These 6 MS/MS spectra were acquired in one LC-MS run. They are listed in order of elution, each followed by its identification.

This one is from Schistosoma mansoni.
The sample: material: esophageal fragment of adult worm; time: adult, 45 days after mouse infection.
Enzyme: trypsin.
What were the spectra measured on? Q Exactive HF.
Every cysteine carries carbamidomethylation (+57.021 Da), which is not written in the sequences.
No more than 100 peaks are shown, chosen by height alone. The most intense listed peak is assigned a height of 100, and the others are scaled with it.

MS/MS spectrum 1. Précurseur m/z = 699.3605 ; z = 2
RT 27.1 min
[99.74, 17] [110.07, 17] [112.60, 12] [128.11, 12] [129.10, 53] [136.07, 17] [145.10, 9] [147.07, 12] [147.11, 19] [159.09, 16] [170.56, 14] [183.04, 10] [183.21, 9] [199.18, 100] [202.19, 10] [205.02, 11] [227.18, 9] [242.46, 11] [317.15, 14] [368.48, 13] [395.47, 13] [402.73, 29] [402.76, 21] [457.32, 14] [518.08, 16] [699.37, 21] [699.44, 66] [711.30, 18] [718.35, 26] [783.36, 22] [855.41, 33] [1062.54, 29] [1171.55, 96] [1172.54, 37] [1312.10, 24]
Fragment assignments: 110.07 (immonium H) | 129.10 (y1-H2O) | 147.11 (y1) | 159.09 (immonium W) | 199.18 (a2) | 227.18 (b2) | 317.15 (int SQT) | 718.35 (y5) | 855.41 (y6) | 1171.55 (y9)
Call: IISQTHEQWQK - 0.90
Modified residues: none
Theoretical neutral mass: 1396.7099 Da
Precursor error: -2.5 ppm
Bond coverage: 4 of 10
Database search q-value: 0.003
Protein's organism: Schistosoma mansoni

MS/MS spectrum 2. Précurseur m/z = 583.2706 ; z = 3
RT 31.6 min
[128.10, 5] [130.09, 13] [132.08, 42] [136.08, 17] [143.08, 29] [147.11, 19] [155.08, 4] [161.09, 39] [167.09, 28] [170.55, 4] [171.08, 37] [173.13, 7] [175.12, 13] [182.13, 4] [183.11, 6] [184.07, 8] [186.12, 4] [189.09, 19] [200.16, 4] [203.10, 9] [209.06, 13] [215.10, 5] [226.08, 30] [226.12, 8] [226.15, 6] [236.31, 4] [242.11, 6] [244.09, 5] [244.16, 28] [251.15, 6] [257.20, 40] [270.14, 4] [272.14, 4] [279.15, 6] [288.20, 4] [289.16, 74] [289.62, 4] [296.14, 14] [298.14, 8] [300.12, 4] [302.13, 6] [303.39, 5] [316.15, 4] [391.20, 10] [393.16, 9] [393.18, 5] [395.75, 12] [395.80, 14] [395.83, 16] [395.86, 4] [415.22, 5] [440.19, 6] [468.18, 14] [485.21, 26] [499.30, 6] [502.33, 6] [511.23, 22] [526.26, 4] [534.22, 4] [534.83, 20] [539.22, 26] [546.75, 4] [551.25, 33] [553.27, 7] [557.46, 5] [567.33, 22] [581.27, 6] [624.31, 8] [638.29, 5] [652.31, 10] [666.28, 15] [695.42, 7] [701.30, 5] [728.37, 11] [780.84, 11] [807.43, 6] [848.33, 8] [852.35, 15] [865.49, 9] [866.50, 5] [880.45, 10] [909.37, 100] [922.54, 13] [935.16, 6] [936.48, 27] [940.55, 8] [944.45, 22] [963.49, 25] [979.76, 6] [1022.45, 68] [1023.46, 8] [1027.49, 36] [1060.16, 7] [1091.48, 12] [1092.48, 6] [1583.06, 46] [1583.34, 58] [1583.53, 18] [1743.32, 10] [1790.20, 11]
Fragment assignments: 130.09 (y1-NH3) | 147.11 (y1) | 226.08 (b2-NH3) | 226.15 (y2-H2O) | 244.16 (y2) | 391.20 (y3) | 415.22 (y7^2) | 728.37 (y6) | 880.45 (y8-CH4SO) | 944.45 (y8) | 1027.49 (y9-CH4SO) | 1091.48 (y9) | 1092.48 (y9 isotope)
Call: NQVDSIM[+15.9949]DTTHVM[+15.9949]PK - 0.90
Modified residues: oxidation on M7 and oxidation on M13
Theoretical neutral mass: 1746.7917 Da
Precursor error: -1.0 ppm
Bond coverage: 7 of 14
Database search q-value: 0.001
Protein's organism: Schistosoma mansoni

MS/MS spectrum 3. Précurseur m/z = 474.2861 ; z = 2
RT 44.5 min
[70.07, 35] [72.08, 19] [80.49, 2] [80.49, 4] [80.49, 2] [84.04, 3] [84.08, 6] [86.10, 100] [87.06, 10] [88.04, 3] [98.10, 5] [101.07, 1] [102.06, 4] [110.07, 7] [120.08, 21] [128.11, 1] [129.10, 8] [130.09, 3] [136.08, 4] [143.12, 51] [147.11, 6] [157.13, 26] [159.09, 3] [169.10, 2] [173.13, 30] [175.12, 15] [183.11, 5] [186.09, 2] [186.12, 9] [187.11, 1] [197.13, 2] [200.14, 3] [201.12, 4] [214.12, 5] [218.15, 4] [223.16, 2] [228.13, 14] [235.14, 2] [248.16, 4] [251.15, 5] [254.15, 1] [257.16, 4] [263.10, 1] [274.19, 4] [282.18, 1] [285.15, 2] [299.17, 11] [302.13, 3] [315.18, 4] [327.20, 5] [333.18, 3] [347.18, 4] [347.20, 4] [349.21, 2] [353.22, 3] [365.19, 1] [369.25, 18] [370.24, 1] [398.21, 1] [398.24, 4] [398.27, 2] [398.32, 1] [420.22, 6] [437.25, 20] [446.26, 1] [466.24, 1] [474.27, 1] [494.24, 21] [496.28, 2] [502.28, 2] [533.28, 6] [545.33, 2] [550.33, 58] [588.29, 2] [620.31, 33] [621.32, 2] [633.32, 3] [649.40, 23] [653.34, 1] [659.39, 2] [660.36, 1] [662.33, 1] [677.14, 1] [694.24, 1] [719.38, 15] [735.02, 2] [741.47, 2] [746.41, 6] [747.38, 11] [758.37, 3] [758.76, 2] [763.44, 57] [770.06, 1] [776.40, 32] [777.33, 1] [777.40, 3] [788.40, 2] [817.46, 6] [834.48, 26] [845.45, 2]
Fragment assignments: 72.08 (immonium V) | 86.10 (immonium L/I) | 87.06 (immonium N) | 136.08 (immonium Y) | 157.13 (a2) | 175.12 (y1) | 186.09 (int AN) | 186.12 (int NV-CO) | 214.12 (int NV) | 257.16 (y2-NH3) | 274.19 (y2) | 285.15 (int ANV) | 299.17 (b3) | 327.20 (int NVL) | 370.24 (a4) | 398.24 (b4) | 420.22 (y3-NH3) | 437.25 (y3) | 550.33 (y4) | 649.40 (y5) | 746.41 (y6-NH3) | 763.44 (y6) | 817.46 (y7-NH3) | 834.48 (y7)
Call: LANVLYVR - 0.99
Modified residues: none
Theoretical neutral mass: 946.5600 Da
Precursor error: -2.5 ppm
Bond coverage: 7 of 7
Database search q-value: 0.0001
Protein's organism: Schistosoma mansoni
Looks chimeric with: SISDVLDAK, charge 2, m/z 474.26; its peaks: 147.11 (y1) | 201.12 (b2) | 218.15 (y2) | 333.18 (y3) | 446.26 (y4) | 545.33 (y5) | 660.36 (y6) | 747.38 (y7)

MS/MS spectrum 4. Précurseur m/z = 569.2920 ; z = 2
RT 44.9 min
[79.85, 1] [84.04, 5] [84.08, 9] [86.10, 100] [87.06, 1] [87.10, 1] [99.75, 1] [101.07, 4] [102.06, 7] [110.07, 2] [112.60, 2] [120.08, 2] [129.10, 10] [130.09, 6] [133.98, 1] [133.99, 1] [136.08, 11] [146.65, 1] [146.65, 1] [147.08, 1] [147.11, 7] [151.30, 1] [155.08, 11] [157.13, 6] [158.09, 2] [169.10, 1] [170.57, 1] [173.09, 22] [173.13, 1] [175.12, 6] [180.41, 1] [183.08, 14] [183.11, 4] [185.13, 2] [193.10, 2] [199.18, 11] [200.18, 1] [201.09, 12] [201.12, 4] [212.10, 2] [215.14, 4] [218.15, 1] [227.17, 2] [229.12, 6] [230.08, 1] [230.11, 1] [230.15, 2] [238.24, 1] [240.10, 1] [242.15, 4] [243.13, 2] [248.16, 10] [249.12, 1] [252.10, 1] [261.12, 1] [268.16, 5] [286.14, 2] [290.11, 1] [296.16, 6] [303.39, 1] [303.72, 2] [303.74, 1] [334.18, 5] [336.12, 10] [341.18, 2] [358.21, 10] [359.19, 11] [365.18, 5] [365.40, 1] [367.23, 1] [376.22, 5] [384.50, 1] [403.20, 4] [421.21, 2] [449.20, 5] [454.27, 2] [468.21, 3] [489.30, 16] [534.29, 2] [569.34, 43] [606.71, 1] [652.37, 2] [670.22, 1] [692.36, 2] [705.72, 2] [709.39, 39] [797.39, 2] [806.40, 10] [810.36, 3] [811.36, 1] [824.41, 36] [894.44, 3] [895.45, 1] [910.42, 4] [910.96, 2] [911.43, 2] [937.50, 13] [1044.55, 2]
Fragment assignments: 84.04 (immonium E-H2O) | 84.08 (immonium K-NH3) | 86.10 (immonium L/I) | 87.10 (immonium L/I isotope) | 101.07 (immonium Q) | 102.06 (a1) | 129.10 (y1-H2O) | 130.09 (y1-NH3) | 136.08 (immonium Y) | 147.11 (y1) | 157.13 (int AL-CO) | 173.09 (a2) | 183.08 (b2-H2O) | 185.13 (int AL) | 201.09 (b2) | 201.12 (int LD-CO) | 212.10 (int QT-H2O) | 229.12 (int LD) | 230.11 (int QT) | 230.15 (y2-H2O) | 242.15 (int LQ) | 248.16 (y2) | 286.14 (int LDG) | 296.16 (b3-H2O) | 334.18 (int GYL) | 336.12 (int DGY) | 358.21 (y3-H2O) | 359.19 (y3-NH3) | 376.22 (y3) | 449.20 (int LDGY) | 468.21 (b5-H2O) | 489.30 (y4) | 652.37 (y5) | 692.36 (y6-NH3) | 709.39 (y6) | 806.40 (y7-H2O) | 824.41 (y7) | 937.50 (y8)
Call: EALDGYLQTK - 0.99
Modified residues: none
Theoretical neutral mass: 1136.5714 Da
Precursor error: -1.7 ppm
Bond coverage: 8 of 9
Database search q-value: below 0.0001

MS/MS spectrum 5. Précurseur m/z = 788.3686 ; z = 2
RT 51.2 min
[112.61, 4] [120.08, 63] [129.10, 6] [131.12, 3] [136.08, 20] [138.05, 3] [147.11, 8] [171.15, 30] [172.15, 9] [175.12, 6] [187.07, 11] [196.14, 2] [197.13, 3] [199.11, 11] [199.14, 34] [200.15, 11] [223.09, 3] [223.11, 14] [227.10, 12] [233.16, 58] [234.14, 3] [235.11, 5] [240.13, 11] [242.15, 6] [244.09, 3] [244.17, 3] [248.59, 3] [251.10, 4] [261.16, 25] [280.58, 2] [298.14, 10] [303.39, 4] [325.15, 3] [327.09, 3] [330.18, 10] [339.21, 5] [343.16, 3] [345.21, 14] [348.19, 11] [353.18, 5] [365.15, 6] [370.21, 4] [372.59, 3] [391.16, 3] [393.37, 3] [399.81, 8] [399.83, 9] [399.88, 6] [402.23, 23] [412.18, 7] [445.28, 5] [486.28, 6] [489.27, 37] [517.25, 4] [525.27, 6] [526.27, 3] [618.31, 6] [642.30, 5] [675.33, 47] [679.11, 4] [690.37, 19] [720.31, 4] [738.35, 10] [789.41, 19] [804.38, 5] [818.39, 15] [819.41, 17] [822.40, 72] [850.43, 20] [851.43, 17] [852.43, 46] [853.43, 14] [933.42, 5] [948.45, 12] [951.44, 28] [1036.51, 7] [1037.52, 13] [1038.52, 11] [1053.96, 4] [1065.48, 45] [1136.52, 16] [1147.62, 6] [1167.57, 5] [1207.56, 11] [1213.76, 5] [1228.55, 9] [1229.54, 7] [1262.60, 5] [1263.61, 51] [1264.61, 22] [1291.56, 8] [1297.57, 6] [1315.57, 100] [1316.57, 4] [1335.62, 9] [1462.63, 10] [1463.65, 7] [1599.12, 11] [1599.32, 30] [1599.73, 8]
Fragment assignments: 120.08 (immonium F) | 129.10 (y1-H2O) | 136.08 (immonium Y) | 147.11 (y1) | 187.07 (int GE) | 199.11 (int PT) | 223.11 (int SY-CO) | 233.16 (a2) | 235.11 (int FS) | 244.09 (int NE) | 251.10 (int SY) | 261.16 (b2) | 330.18 (b3-H2O) | 343.16 (int SGPT) | 345.21 (y3) | 348.19 (b3) | 365.15 (int SYN) | 391.16 (int NEF) | 402.23 (y4) | 489.27 (y5) | 618.31 (y6) | 675.33 (y7) | 804.38 (y8-H2O) | 822.40 (y8) | 933.42 (y9-H2O) | 951.44 (y9) | 1065.48 (y10) | 1228.55 (y11) | 1297.57 (y12-H2O) | 1315.57 (y12) | 1316.57 (y12 isotope)
Call: IFSYNEFGESGPTK - 0.99
Modified residues: none
Theoretical neutral mass: 1574.7253 Da
Precursor error: -1.7 ppm
Bond coverage: 11 of 13
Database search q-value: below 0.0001
Protein's organism: Schistosoma mansoni

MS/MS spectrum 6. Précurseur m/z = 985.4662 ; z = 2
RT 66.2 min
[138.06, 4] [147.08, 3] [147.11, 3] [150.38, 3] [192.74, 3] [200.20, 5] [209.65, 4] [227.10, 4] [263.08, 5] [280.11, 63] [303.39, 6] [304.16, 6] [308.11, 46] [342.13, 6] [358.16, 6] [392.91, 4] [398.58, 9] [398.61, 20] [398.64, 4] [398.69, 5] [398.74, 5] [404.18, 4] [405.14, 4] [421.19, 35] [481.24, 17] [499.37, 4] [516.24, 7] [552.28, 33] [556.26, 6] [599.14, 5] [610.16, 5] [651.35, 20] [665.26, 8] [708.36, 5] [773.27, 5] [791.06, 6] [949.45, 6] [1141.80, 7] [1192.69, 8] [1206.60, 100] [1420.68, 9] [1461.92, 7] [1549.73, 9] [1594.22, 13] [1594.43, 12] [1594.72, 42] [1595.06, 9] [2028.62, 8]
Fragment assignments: 147.11 (y1) | 227.10 (int PE) | 280.11 (a2) | 308.11 (b2) | 342.13 (int PED) | 358.16 (int LED) | 421.19 (b3) | 481.24 (y4) | 552.28 (y5) | 556.26 (int PEDTL) | 651.35 (y6) | 665.26 (b5) | 1206.60 (y11) | 1420.68 (y13) | 1549.73 (y14)
Call: CFLEDVPEDTLVAGNYK - 0.99
Modified residues: only the fixed ones
Theoretical neutral mass: 1968.9139 Da
Precursor error: +2.0 ppm
Bond coverage: 9 of 16
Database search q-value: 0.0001
Protein's organism: Schistosoma mansoni